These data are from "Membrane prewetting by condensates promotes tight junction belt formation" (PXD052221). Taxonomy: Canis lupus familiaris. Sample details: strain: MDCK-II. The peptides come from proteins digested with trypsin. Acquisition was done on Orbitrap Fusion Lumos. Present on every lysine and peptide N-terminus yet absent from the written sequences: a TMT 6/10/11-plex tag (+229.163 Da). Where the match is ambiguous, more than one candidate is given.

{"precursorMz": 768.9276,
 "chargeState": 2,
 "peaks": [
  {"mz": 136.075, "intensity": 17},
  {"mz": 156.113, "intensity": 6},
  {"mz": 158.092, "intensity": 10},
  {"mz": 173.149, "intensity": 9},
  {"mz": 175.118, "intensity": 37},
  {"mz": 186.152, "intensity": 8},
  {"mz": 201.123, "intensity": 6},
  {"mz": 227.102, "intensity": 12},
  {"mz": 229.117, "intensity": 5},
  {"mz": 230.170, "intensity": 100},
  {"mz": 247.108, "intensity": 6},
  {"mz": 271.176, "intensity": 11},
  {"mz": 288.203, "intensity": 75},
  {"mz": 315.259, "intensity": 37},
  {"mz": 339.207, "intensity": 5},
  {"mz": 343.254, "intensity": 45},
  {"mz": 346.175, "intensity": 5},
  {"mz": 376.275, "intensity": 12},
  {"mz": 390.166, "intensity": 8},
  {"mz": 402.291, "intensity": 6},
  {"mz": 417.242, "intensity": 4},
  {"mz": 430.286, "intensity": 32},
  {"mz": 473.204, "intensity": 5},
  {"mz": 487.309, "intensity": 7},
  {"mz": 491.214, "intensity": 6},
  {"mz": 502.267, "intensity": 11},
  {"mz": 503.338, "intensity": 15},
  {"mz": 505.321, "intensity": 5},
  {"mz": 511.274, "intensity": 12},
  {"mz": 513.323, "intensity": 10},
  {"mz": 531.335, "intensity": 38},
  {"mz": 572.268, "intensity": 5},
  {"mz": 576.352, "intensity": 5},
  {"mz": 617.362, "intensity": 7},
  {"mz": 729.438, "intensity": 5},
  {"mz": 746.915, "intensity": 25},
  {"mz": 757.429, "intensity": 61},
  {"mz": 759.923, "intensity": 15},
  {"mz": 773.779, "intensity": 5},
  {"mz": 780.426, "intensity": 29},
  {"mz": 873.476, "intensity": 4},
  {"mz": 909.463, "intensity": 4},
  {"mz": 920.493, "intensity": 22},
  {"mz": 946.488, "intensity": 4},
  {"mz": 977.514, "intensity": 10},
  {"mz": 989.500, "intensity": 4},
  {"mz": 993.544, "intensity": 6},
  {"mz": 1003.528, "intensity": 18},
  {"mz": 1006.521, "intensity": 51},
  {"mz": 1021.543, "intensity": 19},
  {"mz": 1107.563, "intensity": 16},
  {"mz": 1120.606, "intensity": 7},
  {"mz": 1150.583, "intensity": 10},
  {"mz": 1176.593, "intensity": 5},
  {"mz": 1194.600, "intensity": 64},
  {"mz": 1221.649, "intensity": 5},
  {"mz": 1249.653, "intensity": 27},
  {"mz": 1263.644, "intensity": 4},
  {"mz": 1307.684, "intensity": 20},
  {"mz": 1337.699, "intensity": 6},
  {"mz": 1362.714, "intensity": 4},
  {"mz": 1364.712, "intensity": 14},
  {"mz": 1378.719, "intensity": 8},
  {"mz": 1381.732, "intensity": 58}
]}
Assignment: LSTPEYTVELR
Assignment confidence: 0.99
Formula: C66[13C]4H114N15[15N]O22 | Mass error: +0.5 ppm | Cleavages seen: 10 of 10 | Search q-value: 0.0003
Peak annotations: 175.118 [y1] | 288.203 [y2] | 417.242 [y3] | 617.362 [y5] | 780.426 [y6] | 909.463 [y7] | 1006.521 [y8] | 1107.563 [y9] | 1194.600 [y10] | 343.254 [b1] | 430.286 [b2] | 531.335 [b3] | 757.429 [b5] | 920.493 [b6] | 1021.543 [b7] | 1120.606 [b8] | 1249.653 [b9] | 158.092 [y1-NH3] | 271.176 [y2-NH3] | 989.500 [y8-NH3] | 1176.593 [y10-H2O] | 513.323 [b3-H2O] | 1003.528 [b7-H2O] | 315.259 [a1] | 402.291 [a2] | 503.338 [a3] | 729.438 [a5] | 993.544 [a7] | 1221.649 [a9] | 759.923 [precursor-H2O++] | 201.123 [TV internal] | 227.102 [PE internal] | 229.117 [VE internal] | 390.166 [PEY internal] | 491.214 [TPEY internal] | 136.075 [imm Y] | 230.170 [whole tag]